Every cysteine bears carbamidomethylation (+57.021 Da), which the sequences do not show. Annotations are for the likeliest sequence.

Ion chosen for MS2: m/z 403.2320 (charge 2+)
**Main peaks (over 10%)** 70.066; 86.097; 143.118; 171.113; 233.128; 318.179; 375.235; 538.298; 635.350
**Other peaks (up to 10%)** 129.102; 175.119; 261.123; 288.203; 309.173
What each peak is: y1 +R (175.119); y2 +L (288.203); y3 +S (375.235); y4 +Y (538.298); y5 +P (635.350); y5 2+ (318.179); b2 +GL (171.113); y5-H2O 2+ (309.173); a2 (143.118); int. PY-CO (233.128); int. PY (261.123); imm. P (70.066); imm. L/I (86.097)
Potential peptides:
1. GLPYSLR	99%
Cleavages seen: 5 of 6; Precursor neutral mass: 804.449 Da

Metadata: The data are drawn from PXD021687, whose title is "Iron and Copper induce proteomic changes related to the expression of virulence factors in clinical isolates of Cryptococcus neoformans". Sample species: Cryptococcus neoformans VNI. The sample: strain: clinical isolate 2807 (VNI); material: cytoplasmic protein extract of yeast cells; medium: minimal medium. For digestion, trypsin was used. Which instrument? Q Exactive HF.